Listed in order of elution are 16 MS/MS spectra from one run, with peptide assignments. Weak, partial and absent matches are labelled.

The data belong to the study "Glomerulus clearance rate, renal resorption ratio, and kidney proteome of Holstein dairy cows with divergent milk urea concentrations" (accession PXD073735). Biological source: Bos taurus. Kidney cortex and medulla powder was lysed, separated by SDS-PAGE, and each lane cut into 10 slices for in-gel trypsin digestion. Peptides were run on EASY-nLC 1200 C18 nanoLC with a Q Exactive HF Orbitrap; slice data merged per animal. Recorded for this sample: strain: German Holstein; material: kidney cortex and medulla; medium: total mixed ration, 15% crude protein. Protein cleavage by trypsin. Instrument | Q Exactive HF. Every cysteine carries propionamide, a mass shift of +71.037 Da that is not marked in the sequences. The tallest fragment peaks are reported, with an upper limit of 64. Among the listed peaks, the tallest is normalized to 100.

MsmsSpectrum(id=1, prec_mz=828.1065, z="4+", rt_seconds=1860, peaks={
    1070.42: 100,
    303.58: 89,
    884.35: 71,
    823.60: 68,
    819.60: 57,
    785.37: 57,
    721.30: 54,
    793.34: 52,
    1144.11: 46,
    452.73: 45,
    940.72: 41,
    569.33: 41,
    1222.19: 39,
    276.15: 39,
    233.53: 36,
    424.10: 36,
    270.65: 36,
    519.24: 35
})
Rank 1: DKEDTQVDSEARPM(ox)KDETFGEYSDNEEK with an M+1 precursor (confidence 0.60)
Observed mass: 3308.397 Da (M+1 peak)
Peaks accounted for: 276.15 y2, 519.24 y4, 721.30 y6, 793.34 y20³⁺, 823.60 precursor-NH3⁴⁺, 884.35 y7, 1070.42 y9

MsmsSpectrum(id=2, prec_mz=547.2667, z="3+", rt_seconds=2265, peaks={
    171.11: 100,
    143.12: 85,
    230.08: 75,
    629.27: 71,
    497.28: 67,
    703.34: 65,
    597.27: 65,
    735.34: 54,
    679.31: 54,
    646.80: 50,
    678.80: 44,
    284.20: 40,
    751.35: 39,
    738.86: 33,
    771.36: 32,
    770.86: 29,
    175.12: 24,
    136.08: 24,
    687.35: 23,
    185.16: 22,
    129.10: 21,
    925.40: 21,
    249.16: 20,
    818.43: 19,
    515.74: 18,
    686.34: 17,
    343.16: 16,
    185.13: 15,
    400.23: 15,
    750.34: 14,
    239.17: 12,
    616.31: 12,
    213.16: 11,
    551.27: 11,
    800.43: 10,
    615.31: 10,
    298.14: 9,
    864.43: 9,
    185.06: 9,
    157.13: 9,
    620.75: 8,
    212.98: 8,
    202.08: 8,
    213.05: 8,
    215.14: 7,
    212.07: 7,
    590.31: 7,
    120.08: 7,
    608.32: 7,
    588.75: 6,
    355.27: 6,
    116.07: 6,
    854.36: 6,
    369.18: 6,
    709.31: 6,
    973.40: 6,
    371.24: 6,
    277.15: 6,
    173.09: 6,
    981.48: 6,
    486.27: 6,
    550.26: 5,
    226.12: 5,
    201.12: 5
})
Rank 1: VALVYGQM(ox)NEPPGAR and a sodium ion in place of a proton (+21.982 Da), position not fixed by the fragments (confidence 0.90)
Observed mass: 1638.778 Da
Peaks accounted for: 136.08 imm. Y, 143.12 a2, 171.11 b2, 175.12 y1, 226.12 internal PGA, 284.20 b3, 400.23 y4, 497.28 y5, 597.27 y11-CH4SO²⁺, 620.75 y11-NH3²⁺, 629.27 y11²⁺, 646.80 y12-CH4SO²⁺, 678.80 y12²⁺, 679.31 y12²⁺ isotope, 703.34 y13-CH4SO²⁺, 735.34 y13²⁺, 738.86 y14-CH4SO²⁺, 770.86 y14²⁺, 771.36 y14²⁺ isotope

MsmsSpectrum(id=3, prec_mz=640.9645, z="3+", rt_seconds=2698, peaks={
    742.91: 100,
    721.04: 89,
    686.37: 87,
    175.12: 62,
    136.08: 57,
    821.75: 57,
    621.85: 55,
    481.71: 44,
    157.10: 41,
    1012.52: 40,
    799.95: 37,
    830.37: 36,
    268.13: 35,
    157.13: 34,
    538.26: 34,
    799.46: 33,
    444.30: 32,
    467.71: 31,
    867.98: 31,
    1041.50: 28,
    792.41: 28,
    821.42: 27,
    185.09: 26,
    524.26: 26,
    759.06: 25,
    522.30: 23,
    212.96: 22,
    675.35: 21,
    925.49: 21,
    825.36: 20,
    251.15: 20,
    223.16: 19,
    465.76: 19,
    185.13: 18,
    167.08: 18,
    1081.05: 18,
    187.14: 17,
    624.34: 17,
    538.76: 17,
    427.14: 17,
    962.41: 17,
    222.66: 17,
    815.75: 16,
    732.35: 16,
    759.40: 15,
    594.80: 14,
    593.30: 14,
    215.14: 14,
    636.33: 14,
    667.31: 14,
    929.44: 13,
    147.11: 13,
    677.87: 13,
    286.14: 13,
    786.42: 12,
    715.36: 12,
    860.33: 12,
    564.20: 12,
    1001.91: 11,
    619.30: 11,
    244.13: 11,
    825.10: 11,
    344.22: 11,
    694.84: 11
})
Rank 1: ALDSDM(ox)QTLVYENYNK with an M+1 precursor (confidence 0.90)
Formula: C82H126N20O31S
Calculated mass: 1918.8619 Da
Share of listed intensity explained: 13%
Bonds covered: 6 of 15
Observed mass: 1919.872 Da (M+1 peak)
Peaks accounted for: 136.08 imm. Y, 147.11 y1, 157.13 a2, 185.13 b2, 244.13 y2-NH3, 538.26 y4, 667.31 y5, 830.37 y6, 929.44 y7

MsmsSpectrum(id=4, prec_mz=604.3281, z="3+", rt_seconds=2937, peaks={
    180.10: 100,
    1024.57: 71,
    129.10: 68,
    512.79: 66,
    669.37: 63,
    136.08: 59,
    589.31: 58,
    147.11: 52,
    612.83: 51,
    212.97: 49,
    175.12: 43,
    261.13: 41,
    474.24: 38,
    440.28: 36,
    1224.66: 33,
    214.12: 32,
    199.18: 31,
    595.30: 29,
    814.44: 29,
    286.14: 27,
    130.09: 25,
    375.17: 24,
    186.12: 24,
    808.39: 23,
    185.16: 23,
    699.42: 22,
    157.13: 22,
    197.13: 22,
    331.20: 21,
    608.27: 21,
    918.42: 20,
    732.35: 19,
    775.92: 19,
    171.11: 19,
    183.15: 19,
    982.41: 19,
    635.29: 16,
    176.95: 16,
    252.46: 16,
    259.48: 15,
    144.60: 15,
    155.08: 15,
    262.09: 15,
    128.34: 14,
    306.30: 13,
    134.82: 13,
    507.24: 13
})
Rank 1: IM(ox)NVIGE(me)PIDERGPIK (confidence 0.90)
Formula: C79H135N21O25S
Calculated mass: 1809.9659 Da
Share of listed intensity explained: 42%
Bonds covered: 8 of 15
Observed mass: 1809.962 Da
Peaks accounted for: 129.10 y1-H2O, 130.09 y1-NH3, 147.11 y1, 197.13 b2-CH4SO, 261.13 b2, 375.17 b3, 474.24 b4, 512.79 y9²⁺, 612.83 y11²⁺, 669.37 y12²⁺, 699.42 y6, 775.92 y14²⁺, 814.44 y7, 1024.57 y9, 1224.66 y11

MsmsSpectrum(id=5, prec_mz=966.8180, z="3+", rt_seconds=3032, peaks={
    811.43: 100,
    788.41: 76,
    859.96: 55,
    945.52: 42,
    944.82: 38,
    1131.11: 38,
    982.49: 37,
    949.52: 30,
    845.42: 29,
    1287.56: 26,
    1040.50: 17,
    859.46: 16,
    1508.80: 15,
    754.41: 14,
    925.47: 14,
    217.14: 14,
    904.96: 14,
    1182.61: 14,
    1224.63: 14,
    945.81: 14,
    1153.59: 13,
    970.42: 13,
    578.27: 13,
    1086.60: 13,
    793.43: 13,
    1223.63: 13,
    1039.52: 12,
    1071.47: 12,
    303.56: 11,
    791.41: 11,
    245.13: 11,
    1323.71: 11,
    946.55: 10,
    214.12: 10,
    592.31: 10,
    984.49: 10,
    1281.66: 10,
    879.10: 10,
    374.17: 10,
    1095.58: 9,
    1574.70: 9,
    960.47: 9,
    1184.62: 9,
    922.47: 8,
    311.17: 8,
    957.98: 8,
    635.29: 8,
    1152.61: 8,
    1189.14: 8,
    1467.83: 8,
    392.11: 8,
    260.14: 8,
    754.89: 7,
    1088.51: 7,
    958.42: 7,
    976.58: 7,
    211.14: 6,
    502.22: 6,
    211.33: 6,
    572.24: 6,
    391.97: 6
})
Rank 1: MLEM(ox)DPQKVNIN(deam)GGAVSLGHPIGMSGAR with an M+2 precursor (confidence 0.80); MLEM(ox)DPQKVN(deam)INGGAVSLGHPIGMSGAR with an M+2 precursor (confidence 0.05)
Observed mass: 2897.432 Da (M+2 peak)
Peaks accounted for for the leading candidate: 217.14 a2, 245.13 b2, 374.17 b3, 392.11 internal EM(ox)D, 572.24 b5-CH4SO, 578.27 y6, 788.41 y8, 791.41 y17²⁺, 904.96 y19²⁺, 925.47 y9, 957.98 b18²⁺, 960.47 precursor-NH3³⁺, 982.49 y10, 1071.47 b9-NH3, 1088.51 b9, 1095.58 y11, 1131.11 y23²⁺, 1182.61 y12, 1281.66 y13

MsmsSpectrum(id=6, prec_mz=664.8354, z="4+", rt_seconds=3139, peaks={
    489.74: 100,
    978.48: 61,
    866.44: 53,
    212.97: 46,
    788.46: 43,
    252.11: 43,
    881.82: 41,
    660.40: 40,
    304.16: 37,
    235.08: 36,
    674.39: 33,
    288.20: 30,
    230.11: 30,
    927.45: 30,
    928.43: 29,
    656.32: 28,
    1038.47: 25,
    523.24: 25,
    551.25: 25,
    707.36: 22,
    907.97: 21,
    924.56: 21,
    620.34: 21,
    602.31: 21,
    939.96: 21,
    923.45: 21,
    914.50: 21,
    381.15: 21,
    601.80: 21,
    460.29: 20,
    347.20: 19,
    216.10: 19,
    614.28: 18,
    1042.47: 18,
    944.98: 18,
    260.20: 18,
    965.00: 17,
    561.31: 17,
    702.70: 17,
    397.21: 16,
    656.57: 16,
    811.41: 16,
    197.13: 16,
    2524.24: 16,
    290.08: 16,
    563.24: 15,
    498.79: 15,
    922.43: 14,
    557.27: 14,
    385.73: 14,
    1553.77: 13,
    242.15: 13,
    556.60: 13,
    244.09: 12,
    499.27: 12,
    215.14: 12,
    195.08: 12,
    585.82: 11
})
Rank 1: NHEGLLLM(ox)DTTFRDAHQSLLATR with an M+1 precursor (confidence 0.90)
Formula: C113H183N35O37S
Calculated mass: 2654.3235 Da
Share of listed intensity explained: 27%
Bonds covered: 10 of 22
Observed mass: 2655.312 Da (M+1 peak)
Peaks accounted for: 235.08 b2-NH3, 252.11 b2, 347.20 y3, 381.15 b3, 385.73 y7-H2O²⁺, 460.29 y4, 498.79 y9²⁺, 551.25 b5, 660.40 y6, 788.46 y7, 866.44 y15²⁺, 907.97 y16-CH4SO²⁺, 939.96 y16²⁺, 2524.24 y22-NH3

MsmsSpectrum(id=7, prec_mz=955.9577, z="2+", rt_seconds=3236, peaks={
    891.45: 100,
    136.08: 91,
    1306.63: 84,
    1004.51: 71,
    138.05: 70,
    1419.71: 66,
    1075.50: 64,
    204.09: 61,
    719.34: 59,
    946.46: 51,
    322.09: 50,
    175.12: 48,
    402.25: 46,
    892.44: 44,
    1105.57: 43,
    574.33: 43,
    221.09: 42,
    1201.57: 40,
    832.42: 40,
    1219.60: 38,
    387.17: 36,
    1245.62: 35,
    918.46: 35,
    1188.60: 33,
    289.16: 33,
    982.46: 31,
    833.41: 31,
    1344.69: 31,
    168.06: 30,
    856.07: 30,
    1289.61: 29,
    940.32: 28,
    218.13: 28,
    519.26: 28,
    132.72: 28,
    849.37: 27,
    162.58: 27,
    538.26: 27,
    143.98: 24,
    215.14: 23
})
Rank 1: AVCM(ox)LSNTTAIAEAW(ox)AR (confidence 0.70)
Observed mass: 1909.901 Da
Peaks accounted for: 175.12 y1, 519.26 y4, 719.34 y6, 832.42 y7, 1004.51 y9, 1105.57 y10, 1219.60 y11, 1289.61 y12-NH3, 1306.63 y12, 1419.71 y13

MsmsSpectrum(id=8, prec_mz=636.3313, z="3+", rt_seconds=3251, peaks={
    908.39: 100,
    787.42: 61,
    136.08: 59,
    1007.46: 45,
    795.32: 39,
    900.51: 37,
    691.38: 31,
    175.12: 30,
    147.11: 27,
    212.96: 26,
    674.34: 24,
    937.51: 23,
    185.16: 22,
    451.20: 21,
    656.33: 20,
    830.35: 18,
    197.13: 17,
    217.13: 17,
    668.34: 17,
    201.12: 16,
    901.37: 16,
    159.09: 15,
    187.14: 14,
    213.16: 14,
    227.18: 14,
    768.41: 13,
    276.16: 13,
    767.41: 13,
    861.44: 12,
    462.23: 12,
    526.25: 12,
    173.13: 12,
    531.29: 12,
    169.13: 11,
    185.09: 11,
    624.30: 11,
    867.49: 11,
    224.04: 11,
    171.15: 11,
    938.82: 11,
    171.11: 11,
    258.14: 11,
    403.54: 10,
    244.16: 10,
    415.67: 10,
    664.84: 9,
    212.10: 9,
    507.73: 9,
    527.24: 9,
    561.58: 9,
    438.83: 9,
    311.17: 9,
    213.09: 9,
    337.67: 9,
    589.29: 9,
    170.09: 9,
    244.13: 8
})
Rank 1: KSGNSVTLLVLD(-h2o)GDSYEK (confidence 0.20); KSGNSVTLLVLDGD(-h2o)SYEK (confidence 0.20)
Observed mass: 1905.972 Da
Peaks accounted for for the leading candidate: 136.08 imm. Y, 147.11 y1, 173.13 internal VT-CO, 185.16 internal LV-CO, 201.12 internal VT, 213.16 internal LV, 227.18 internal LL, 258.14 y2-H2O, 276.16 y2, 337.67 b7²⁺, 526.25 y4, 656.33 b7-H2O, 674.34 b7, 691.38 b14²⁺, 787.42 b8, 795.32 y7, 900.51 b9, 908.39 y8, 1007.46 y9

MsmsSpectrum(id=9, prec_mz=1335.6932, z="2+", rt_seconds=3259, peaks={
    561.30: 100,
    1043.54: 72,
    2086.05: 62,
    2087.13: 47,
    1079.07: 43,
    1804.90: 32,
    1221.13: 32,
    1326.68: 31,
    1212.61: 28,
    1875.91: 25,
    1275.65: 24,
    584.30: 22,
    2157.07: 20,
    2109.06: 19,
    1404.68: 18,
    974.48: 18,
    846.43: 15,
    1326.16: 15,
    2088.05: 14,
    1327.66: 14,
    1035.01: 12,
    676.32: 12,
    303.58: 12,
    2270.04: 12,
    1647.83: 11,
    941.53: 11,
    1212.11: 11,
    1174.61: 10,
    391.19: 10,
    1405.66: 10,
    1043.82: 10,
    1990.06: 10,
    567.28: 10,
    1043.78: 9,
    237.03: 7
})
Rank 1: LDQGVAPLAGTNKETTVQGLDGLSER with an M+1 precursor (confidence 0.99)
Formula: C112H189N33O42
Calculated mass: 2668.3668 Da
Share of listed intensity explained: 79%
Bonds covered: 13 of 25
Observed mass: 2669.372 Da (M+1 peak)
Peaks accounted for: 391.19 y3, 561.30 y5, 567.28 b6-NH3, 584.30 b6, 676.32 y6, 846.43 y8, 974.48 y9, 1035.01 y20-NH3²⁺, 1043.54 y20²⁺, 1079.07 y21²⁺, 1174.61 y11, 1212.11 y24-H2O²⁺, 1212.61 y24-NH3²⁺, 1221.13 y24²⁺, 1275.65 y12, 1326.16 precursor-H2O²⁺, 1326.68 precursor-NH3²⁺, 1404.68 y13, 1804.90 y17, 1875.91 y18, 2086.05 y20, 2109.06 b21, 2157.07 y21

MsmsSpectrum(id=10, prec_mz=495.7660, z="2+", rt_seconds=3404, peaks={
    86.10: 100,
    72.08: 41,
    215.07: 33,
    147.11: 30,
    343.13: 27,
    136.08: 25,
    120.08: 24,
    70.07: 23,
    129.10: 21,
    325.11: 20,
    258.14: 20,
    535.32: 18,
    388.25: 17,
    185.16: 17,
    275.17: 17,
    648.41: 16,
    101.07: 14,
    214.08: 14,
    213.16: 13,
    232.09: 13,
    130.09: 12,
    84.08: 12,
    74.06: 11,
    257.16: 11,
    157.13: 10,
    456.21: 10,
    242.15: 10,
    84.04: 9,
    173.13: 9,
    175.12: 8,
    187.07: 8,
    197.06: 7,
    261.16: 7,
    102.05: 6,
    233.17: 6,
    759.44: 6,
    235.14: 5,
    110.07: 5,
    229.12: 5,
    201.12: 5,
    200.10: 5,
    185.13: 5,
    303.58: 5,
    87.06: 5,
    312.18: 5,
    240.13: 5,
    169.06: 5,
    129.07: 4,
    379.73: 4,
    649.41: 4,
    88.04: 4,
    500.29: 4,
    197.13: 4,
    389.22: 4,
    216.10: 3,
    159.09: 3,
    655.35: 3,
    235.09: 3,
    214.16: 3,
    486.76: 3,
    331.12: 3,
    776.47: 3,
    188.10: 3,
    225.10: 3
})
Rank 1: (fo)-DAQLFIQK (confidence 0.85)
Formula: C45H71N11O14
Calculated mass: 989.5182 Da
Share of listed intensity explained: 63%
Bonds covered: 6 of 7
Observed mass: 989.517 Da
Peaks accounted for: 84.04 imm. Q-NH3, 84.08 imm. K-NH3, 86.10 imm. L/I, 88.04 imm. D, 101.07 imm. Q, 120.08 imm. F, 129.10 y1-H2O, 130.09 y1-NH3, 147.11 y1, 187.07 a2, 197.06 b2-H2O, 200.10 internal AQ, 214.16 internal QL-CO, 215.07 b2, 233.17 internal LF-CO, 242.15 internal QL, 257.16 y2-H2O, 258.14 y2-NH3, 261.16 internal LF, 275.17 y2, 325.11 b3-H2O, 343.13 b3, 388.25 y3, 389.22 internal QLF, 456.21 b4, 486.76 precursor-H2O²⁺, 535.32 y4, 648.41 y5, 759.44 y6-NH3, 776.47 y6

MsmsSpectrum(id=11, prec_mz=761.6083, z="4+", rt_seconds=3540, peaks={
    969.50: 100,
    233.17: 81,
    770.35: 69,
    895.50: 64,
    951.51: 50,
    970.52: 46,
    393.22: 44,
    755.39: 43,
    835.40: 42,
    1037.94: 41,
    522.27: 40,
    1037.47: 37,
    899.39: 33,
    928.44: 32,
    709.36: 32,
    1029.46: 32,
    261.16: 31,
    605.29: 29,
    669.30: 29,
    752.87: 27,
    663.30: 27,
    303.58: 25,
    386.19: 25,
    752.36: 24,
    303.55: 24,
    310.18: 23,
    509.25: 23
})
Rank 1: FLSNGHVTIPGQQDKDMFQETM(ox)EAFR with an M+1 precursor (confidence 0.85)
Formula: C132H200N36O43S2
Calculated mass: 3041.4011 Da
Share of listed intensity explained: 56%
Bonds covered: 8 of 25
Observed mass: 3042.404 Da (M+1 peak)
Peaks accounted for: 233.17 a2, 261.16 b2, 393.22 y3, 522.27 y4, 669.30 y5, 755.39 b7, 770.35 y6, 835.40 y7-CH4SO, 899.39 y7, 951.51 b9-H2O, 969.50 b9, 1037.47 y17²⁺

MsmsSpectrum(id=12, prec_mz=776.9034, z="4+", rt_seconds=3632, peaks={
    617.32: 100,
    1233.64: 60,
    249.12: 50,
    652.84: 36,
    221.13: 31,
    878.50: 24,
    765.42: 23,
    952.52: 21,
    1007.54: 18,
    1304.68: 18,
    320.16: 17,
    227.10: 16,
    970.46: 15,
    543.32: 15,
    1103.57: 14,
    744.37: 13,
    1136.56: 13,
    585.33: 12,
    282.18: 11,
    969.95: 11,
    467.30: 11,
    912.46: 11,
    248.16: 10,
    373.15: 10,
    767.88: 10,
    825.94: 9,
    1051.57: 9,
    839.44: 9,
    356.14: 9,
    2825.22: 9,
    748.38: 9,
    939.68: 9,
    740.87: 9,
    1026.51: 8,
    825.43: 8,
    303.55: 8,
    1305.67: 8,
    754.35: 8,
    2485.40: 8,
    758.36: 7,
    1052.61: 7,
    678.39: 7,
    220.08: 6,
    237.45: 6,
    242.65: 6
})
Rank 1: GEWIKPGAIVIDCGINYVTDDTKPNGKK with an M+2 precursor (confidence 0.90)
Formula: C138H220N36O43S
Calculated mass: 3101.5856 Da
Share of listed intensity explained: 18%
Bonds covered: 9 of 27
Observed mass: 3103.584 Da (M+2 peak)
Peaks accounted for: 373.15 b3, 543.32 y5, 825.43 y15²⁺, 839.44 b8, 912.46 y16²⁺, 952.52 b9, 969.95 y17²⁺, 970.46 y17²⁺ isotope, 1026.51 y18²⁺, 1051.57 b10, 1103.57 y10

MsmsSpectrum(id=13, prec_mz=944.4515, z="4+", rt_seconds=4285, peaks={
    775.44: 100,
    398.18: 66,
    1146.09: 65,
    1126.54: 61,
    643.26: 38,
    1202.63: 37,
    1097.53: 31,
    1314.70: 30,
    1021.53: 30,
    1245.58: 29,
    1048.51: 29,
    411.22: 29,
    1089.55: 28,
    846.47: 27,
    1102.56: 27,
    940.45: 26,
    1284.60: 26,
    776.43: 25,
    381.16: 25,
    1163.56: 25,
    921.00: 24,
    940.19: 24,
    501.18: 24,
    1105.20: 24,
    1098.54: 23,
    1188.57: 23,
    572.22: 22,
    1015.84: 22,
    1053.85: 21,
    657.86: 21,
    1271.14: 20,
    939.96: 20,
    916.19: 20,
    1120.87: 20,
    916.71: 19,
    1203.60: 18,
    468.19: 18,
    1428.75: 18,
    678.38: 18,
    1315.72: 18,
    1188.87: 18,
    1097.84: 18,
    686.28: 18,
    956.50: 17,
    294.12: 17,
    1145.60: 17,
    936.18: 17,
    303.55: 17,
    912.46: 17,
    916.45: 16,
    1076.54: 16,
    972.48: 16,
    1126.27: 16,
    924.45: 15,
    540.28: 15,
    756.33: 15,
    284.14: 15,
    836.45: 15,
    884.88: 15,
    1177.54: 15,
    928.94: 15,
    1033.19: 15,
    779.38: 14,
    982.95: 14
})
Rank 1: NPWSMDENLM(ox)HISYEAGILENPKNQ(deam)APPGLYTK (confidence 0.40); NPWSM(ox)DENLMHISYEAGILENPKN(deam)QAPPGLYTK (confidence 0.35); NPWSM(ox)DENLMHISYEAGILENPKNQ(deam)APPGLYTK (confidence 0.25)
Observed mass: 3773.777 Da
Peaks accounted for for the leading candidate: 284.14 internal PW, 381.16 b3-NH3, 398.18 b3, 411.22 y3, 468.19 b4-NH3, 540.28 internal PKNQ(deam)A, 657.86 y12²⁺, 678.38 y6, 686.28 b11²⁺, 775.44 y7, 779.38 y14²⁺, 846.47 y8, 921.00 y17²⁺, 939.96 precursor-H2O⁴⁺, 940.19 precursor-NH3⁴⁺, 940.45 precursor-NH3⁴⁺ isotope, 956.50 y18²⁺, 972.48 y26³⁺, 1053.85 y28³⁺, 1089.55 y10, 1097.53 y29³⁺, 1102.56 y20²⁺, 1126.54 y30³⁺, 1146.09 y21²⁺, 1188.57 y31³⁺, 1202.63 y22²⁺, 1271.14 y23²⁺, 1314.70 y12, 1428.75 y13

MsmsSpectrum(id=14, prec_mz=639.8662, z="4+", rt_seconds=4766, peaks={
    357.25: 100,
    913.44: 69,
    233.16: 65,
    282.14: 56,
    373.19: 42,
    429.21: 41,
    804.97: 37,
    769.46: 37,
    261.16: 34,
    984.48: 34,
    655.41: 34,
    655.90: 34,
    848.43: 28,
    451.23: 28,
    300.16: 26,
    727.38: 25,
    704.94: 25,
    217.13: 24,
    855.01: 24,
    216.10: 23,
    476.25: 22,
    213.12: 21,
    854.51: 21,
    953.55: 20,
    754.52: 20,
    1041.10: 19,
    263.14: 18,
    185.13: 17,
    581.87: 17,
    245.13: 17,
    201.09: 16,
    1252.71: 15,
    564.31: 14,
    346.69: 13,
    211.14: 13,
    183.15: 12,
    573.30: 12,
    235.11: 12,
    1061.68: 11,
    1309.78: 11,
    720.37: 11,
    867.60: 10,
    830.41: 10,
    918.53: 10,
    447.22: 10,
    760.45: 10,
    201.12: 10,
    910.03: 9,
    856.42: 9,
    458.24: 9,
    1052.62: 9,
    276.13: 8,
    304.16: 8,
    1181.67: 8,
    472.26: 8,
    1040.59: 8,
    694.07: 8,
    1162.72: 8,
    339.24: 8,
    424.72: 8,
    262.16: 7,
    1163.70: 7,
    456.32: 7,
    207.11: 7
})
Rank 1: FLSQPFQVAEVFTGHLGKLVPLK with an M+1 precursor (confidence 0.99)
Formula: C123H191N29O30
Calculated mass: 2554.4312 Da
Share of listed intensity explained: 66%
Bonds covered: 15 of 22
Observed mass: 2555.436 Da (M+1 peak)
Peaks accounted for: 183.15 internal PL-CO, 201.09 internal AE, 201.12 internal LS, 211.14 internal PL, 216.10 internal SQ, 217.13 internal PF-CO, 233.16 a2, 245.13 internal PF, 261.16 b2, 276.13 internal FQ, 282.14 internal VAE-H2O, 300.16 internal VAE, 339.24 y3-H2O, 357.25 y3, 373.19 internal QPF, 447.22 internal AEVF, 456.32 y4, 458.24 b4-H2O, 472.26 internal PFQV, 476.25 b4, 573.30 b5, 581.87 y11²⁺, 655.41 y12²⁺, 694.07 y19³⁺, 704.94 y13²⁺, 720.37 b6, 754.52 y7, 760.45 y14-H2O²⁺, 769.46 y14²⁺, 804.97 y15²⁺, 830.41 b7-H2O, 848.43 b7, 854.51 y16²⁺, 855.01 y16²⁺ isotope, 867.60 y8, 910.03 y17-NH3²⁺, 918.53 y17²⁺, 1040.59 y19²⁺, 1061.68 y10, 1162.72 y11, 1309.78 y12

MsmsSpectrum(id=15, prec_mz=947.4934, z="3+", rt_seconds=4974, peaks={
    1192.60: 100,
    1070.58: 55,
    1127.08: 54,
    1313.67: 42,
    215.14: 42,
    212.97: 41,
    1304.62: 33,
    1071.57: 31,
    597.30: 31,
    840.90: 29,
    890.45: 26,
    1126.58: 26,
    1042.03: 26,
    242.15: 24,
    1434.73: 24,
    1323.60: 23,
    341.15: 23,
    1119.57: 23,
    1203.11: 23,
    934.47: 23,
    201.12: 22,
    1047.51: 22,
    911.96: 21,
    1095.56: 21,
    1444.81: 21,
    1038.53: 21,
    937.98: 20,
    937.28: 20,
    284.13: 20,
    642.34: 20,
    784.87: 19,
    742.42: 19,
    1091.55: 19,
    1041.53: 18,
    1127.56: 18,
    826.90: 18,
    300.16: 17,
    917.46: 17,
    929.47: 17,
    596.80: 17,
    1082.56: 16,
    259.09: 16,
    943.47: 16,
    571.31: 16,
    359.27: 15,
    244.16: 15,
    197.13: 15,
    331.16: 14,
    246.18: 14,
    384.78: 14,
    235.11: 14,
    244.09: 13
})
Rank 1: TISSSLAVVDLIDAIQPGCINYDLVK and a sodium ion in place of a proton (+21.982 Da), position not fixed by the fragments (confidence 0.40)
Observed mass: 2839.458 Da
Peaks accounted for: 197.13 b2-H2O, 215.14 b2, 246.18 y2, 359.27 y3, 571.31 b6-H2O, 596.80 y10²⁺, 642.34 b7-H2O, 934.47 y16²⁺, 1038.53 y8, 1041.53 y18²⁺, 1042.03 y18²⁺ isotope, 1082.56 y19-NH3²⁺, 1095.56 y9, 1126.58 y20²⁺, 1127.08 y20²⁺ isotope, 1192.60 y10, 1313.67 y24²⁺

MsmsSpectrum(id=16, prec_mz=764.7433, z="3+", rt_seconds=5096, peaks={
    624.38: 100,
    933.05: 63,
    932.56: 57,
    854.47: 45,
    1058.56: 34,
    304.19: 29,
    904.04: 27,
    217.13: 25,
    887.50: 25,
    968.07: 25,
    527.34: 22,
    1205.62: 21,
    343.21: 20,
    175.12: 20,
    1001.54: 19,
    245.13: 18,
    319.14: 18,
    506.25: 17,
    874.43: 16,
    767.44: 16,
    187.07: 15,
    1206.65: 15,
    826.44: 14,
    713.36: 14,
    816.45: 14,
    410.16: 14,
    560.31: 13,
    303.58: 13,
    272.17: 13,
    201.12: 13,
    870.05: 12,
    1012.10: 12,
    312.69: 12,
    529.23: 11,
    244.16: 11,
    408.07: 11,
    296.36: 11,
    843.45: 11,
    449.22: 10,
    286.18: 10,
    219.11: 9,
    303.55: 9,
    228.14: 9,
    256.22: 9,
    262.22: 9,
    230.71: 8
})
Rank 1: NGFLNLALPFFGFSE(me)PLAAPR (confidence 0.90)
Formula: C111H162N26O27
Calculated mass: 2291.2103 Da
Share of listed intensity explained: 47%
Bonds covered: 11 of 20
Observed mass: 2291.208 Da
Peaks accounted for: 175.12 y1, 217.13 internal PF-CO, 228.14 internal LN, 245.13 internal PF, 272.17 y2, 312.69 y6²⁺, 319.14 b3, 343.21 y3, 449.22 internal PFFG, 527.34 y5, 624.38 y6, 713.36 b7-NH3, 767.44 y7, 826.44 b8-NH3, 854.47 y8, 1001.54 y9, 1058.56 y10, 1205.62 y11